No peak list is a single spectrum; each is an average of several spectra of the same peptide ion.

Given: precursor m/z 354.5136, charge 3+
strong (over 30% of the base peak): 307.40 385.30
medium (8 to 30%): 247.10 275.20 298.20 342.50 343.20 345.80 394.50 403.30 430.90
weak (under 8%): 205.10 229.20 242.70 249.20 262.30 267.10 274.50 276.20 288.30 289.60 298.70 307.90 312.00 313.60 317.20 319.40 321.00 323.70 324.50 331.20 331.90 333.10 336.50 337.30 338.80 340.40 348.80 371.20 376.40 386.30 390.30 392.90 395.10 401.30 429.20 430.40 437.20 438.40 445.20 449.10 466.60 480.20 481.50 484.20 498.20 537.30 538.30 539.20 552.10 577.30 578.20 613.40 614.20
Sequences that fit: {"EYGVESLHK": "very likely, 90%"}
Calculated monoisotopic mass: 1060.5189 Da | Explained intensity: 44% | Bond coverage: 3 of 8 | Order not fixed by the main ion series: E1-Y2, G3-V4, S6-K9
Assignments: b2-H2O = 275.20; y5-H2O++ = 298.20; y5++ = 307.40; y7++ = 385.30; y4 = 484.20; y5 = 613.40

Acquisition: The material is from Escherichia coli. Fragmentation: CID. Fragment masses are of low resolution, good to about 0.5 m/z.